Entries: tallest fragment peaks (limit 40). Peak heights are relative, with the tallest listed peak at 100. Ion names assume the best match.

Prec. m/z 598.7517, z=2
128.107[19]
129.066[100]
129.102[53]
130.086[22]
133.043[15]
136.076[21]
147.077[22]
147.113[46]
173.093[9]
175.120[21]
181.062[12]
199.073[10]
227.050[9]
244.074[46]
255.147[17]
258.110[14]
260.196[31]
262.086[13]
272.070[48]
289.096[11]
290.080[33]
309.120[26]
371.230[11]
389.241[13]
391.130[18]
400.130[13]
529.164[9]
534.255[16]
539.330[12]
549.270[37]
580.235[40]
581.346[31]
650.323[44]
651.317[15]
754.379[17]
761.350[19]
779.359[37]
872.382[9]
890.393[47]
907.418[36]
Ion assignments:
129.102	y(1)-H2O
272.070	b(2)-H2O
890.393	y(7)-NH3
147.113	y(1)
650.323	y(5)
549.270	y(4)
779.359	y(6)
907.418	y(7)
290.080	b(2)
260.196	y(2)
130.086	y(1)-NH3
761.350	y(6)-H2O
391.130	int ETC(cam)
133.043	Imm-C(cam)
258.110	int QE
262.086	a(2)
400.130	b(3)-H2O
389.241	y(3)
289.096	int C(cam)Q
371.230	y(3)-H2O
Interpretation: EC(cam)QETC(cam)ELK
Probability: 99%
Modified residues: carbamidomethylation on C2 and carbamidomethylation on C6
Monoisotopic mass: 1195.4849 Da
Precursor error: +3.3 ppm
Share of listed intensity explained: 55%
Cleavages seen: 7 of 8
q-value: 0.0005
Source protein: RRM domain-containing protein (A0A8R2ANX3)
Location: 529-537
Neutral mass: 1195.489 Da
Stretches of unproven order: E1-C2

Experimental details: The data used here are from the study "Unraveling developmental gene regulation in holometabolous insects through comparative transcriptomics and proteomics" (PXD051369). In terms of species, the sample is from Bombyx mori. Conditions of this sample: material: whole animal; time: egg, freshly laid (white); stage: egg. The protease here was trypsin. Spectra from Orbitrap Exploris 480, fragmentation method HCD.